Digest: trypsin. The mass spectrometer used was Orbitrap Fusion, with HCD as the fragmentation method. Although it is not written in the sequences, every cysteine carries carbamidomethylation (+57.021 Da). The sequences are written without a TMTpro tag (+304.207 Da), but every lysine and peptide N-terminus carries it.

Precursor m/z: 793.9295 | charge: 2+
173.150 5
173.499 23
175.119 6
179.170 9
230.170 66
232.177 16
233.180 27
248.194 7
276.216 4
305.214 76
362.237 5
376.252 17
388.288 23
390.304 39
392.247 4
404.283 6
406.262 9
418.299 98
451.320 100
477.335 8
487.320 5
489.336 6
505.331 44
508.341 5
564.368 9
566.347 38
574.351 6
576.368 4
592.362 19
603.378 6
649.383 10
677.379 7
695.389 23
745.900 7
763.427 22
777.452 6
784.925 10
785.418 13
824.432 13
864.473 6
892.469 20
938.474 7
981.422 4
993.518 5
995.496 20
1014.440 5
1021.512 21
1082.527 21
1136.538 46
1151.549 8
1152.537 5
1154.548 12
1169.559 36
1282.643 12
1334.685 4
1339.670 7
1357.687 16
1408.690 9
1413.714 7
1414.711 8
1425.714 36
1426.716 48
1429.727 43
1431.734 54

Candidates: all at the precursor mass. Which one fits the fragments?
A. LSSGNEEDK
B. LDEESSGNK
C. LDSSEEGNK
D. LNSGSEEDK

Best fit: A

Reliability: 0.99
Peak assignments:
451.320: y1
566.347: y2
695.389: y3
824.432: y4
938.474: y5
995.496: y6
1082.527: y7
1169.559: y8
418.299: b1
505.331: b2
592.362: b3
649.383: b4
763.427: b5
892.469: b6
1021.512: b7
1136.538: b8
677.379: y3-H2O
1151.549: y8-H2O
1152.537: y8-NH3
487.320: b2-H2O
574.351: b3-H2O
390.304: a1
477.335: a2
564.368: a3
864.473: a6
993.518: a7
784.925: p-H2O++
785.418: p-NH3++
305.214: whole tag